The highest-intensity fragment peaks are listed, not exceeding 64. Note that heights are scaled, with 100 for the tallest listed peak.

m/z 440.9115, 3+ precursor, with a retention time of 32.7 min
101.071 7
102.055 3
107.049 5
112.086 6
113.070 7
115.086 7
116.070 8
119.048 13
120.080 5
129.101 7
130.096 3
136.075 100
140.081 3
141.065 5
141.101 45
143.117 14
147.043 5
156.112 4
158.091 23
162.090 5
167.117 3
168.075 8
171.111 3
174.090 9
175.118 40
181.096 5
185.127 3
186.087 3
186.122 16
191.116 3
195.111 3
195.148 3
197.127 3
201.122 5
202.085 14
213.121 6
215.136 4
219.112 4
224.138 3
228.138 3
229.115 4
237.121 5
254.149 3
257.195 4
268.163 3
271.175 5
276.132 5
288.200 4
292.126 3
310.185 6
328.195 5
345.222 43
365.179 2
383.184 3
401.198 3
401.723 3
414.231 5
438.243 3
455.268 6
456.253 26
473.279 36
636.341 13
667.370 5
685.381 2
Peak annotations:
175.118  y1 +R
288.200  y2 +L
345.222  y3 +G
473.279  y4 +Q
636.341  y5 +Y
186.122  b1 +[Carbamidomethyl]-K
414.231  b3 +VE
685.381  b6 +IGT
158.091  y1-NH3
271.175  y2-NH3
328.195  y3-NH3
455.268  y4-H2O
456.253  y4-NH3
268.163  b2-NH3
667.370  b6-H2O
257.195  a2
143.117  int(IG-CO)
171.111  int(IG)
186.087  int(QG)
201.122  int(VE-CO)
229.115  int(VE)
292.126  int(YQ)
401.198  int(EIGT)
101.071  Imm-Q
102.055  Imm-E
112.086  Imm-R-NH3
136.075  Imm-Y
Rank 1: [Carbamidomethyl]-KVEIGTYQGLR
Confidence: more likely than not
Could also be: K[Carbamidomethyl]VEIGTYQGLR (less likely)
These differ only in where the modification sits.
From protein: Small ribosomal subunit protein uS13 (rpsM, O86773)
Location: 81-91
Protein's organism: Streptomyces coelicolor
Precursor neutral mass: 1319.713 Da

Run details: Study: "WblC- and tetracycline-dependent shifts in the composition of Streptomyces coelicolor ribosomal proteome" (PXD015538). The sample was taken from Streptomyces coelicolor A3(2). Conditions of this sample: strain: A3(2); material: 70S ribosome fraction; genotype: wblC deletion mutant; treatment: tetracycline; dose: 0.25 µg/ml; time: 2 h. Digestion protease: trypsin. Data were collected with HCD fragmentation on Q Exactive.